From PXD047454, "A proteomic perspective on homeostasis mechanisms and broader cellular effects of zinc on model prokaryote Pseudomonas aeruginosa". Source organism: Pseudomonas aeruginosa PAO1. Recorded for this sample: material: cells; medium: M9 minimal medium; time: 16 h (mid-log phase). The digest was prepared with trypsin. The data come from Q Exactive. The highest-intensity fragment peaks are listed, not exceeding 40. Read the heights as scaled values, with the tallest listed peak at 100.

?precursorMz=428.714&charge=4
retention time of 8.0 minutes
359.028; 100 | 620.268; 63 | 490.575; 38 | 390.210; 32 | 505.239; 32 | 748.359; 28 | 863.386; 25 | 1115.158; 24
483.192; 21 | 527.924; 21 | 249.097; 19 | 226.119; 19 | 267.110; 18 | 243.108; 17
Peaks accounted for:
* 243.108 = internal-NQ
* 249.097 = internal-EH-H2O
* 267.110 = internal-EH
* 390.210 = y3
* 490.575 = y12+++
* 505.239 = y4
* 620.268 = y5
* 748.359 = y6
* 863.386 = y7
Matches:
1. LEHKNQVDKDDSQR	90%
Elemental formula: C69H114N24O27
Theoretical neutral mass: 1710.8285 Da
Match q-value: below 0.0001
Order not shown by the fragments: L1-E2, H3-V7, S12-R14